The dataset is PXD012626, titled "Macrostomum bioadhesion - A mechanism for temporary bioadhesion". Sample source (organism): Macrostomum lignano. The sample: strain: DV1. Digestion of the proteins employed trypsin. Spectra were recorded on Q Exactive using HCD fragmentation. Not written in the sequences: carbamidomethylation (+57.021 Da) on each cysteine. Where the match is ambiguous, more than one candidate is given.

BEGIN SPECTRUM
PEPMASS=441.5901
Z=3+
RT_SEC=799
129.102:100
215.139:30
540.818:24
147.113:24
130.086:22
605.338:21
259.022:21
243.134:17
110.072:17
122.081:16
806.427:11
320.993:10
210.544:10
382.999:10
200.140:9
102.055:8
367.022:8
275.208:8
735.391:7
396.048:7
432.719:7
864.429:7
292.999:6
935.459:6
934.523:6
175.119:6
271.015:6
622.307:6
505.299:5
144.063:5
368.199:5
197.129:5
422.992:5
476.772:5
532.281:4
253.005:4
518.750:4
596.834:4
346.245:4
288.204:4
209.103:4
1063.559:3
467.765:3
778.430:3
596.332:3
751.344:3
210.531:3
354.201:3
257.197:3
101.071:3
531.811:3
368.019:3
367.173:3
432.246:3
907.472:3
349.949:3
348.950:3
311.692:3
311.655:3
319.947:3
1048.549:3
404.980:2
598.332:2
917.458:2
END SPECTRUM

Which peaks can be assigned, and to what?
147.113	y1 +K
275.208	y2 +K
346.245	y3 +A
505.299	y8^2
540.818	y9^2 +A
605.338	y10^2 +E
243.134	b2 +LE
735.391	b6
368.199	b6^2
864.429	b7 +E
432.719	b7^2
1048.549	b9 +LA
129.102	y1-H2O
130.086	y1-NH3
257.197	y2-H2O
531.811	y9-H2O^2
596.332	y10-H2O^2
215.139	a2
101.071	Q immonium
102.055	E immonium
110.072	H immonium
596.834	y10-H2O^2 iso1

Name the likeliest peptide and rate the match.
LEAHRQELAKK
Match confidence: 0.99

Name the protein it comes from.
Hsp90 chaperone protein kinase-targeting subunit (A0A1I8FUN6), residues 92 to 102; number of other genes with the same peptide: 5.

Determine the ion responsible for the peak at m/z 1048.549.
Peak m/z 1048.549 -> b9: the first 9 residues (LEAHRQELA), charge 1+.